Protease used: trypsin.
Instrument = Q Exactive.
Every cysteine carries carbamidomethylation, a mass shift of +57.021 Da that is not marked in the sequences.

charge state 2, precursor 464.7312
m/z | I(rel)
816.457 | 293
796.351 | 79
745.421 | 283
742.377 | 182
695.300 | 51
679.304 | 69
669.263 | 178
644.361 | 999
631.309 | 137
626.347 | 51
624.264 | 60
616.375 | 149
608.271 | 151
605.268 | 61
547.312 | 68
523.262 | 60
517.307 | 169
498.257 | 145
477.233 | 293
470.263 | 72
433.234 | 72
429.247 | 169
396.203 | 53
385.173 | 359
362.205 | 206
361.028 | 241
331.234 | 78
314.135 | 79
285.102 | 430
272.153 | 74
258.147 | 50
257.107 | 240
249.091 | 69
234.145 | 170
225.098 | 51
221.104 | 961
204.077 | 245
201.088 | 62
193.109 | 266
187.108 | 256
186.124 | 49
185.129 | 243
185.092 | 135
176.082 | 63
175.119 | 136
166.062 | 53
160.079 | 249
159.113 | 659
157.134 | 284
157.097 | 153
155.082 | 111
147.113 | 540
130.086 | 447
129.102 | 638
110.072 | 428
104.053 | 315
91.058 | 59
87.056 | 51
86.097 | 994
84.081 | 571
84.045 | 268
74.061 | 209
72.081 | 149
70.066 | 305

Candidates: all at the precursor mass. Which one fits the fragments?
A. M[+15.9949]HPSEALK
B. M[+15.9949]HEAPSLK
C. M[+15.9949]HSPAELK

Option A: M[+15.9949]HPSEALK. For the b and y ions, the match counts are 6 for A, 4 for B and 4 for C.

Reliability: confident, 99%
What each peak is:
mz,ion
70.066,immonium P
84.045,immonium E-H2O
84.081,immonium K-NH3
86.097,immonium L/I
104.053,immonium M
110.072,immonium H
129.102,y1-H2O
130.086,y1-NH3
147.113,y1
221.104,b2-CH4SO
257.107,a2
285.102,b2
314.135,internal PSE
331.234,y3
385.173,internal PSEA
498.257,internal PSEAL
547.312,y5
605.268,b6-CH4SO
626.347,y6-H2O
644.361,y6
669.263,b6
Likely co-fragmented peptide: IAEVGAGGKK/2 at m/z 465.27, with b2 185.129, b5 470.263, y6 517.307, y7 616.375, y8 745.421, y9 816.457